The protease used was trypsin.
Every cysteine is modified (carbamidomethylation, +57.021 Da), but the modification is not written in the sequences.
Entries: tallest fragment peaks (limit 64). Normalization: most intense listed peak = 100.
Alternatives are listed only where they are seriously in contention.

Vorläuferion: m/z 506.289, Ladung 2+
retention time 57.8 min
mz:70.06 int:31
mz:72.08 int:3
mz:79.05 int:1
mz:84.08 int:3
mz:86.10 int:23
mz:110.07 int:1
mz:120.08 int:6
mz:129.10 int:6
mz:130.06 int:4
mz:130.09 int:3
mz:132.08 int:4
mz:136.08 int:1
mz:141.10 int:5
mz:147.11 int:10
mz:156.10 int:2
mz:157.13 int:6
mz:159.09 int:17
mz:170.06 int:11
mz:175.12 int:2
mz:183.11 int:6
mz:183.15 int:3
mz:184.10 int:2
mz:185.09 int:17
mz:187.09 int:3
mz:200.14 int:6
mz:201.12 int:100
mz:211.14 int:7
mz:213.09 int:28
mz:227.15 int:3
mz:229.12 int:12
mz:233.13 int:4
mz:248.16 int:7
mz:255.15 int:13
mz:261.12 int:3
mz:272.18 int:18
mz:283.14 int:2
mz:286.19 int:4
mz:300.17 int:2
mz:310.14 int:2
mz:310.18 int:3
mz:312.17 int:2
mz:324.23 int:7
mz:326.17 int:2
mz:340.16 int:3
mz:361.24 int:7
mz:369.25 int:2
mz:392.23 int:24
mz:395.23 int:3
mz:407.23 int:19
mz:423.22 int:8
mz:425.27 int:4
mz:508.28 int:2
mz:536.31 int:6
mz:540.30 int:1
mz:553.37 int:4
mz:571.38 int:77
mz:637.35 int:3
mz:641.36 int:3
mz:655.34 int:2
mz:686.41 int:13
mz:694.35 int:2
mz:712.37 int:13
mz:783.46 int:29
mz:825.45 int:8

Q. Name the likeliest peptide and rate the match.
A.
1. DLPDPLLTK | confident

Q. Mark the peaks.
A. 70.06 (P immonium) | 84.08 (K-NH3 immonium) | 86.10 (L/I immonium) | 129.10 (y_1-H2O) | 130.09 (y_1-NH3) | 147.11 (y_1) | 183.15 (internal LP-CO) | 185.09 (internal PD-CO) | 201.12 (a_2) | 211.14 (internal LP) | 213.09 (internal PD) | 229.12 (b_2) | 248.16 (y_2) | 286.19 (y_5++) | 310.14 (internal PDP) | 324.23 (internal PLL) | 326.17 (b_3) | 361.24 (y_3) | 392.23 (y_7++) | 423.22 (internal LPDP) | 425.27 (internal PLLT) | 536.31 (internal PDPLL) | 553.37 (y_5-H2O) | 571.38 (y_5) | 686.41 (y_6) | 783.46 (y_7)
Likely co-fragmented peptide: WLGFTPYK [z=2] - 300.17 (b_2) | 310.18 (y_2) | 407.23 (y_3) | 655.34 (y_5) | 712.37 (y_6) | 825.45 (y_7)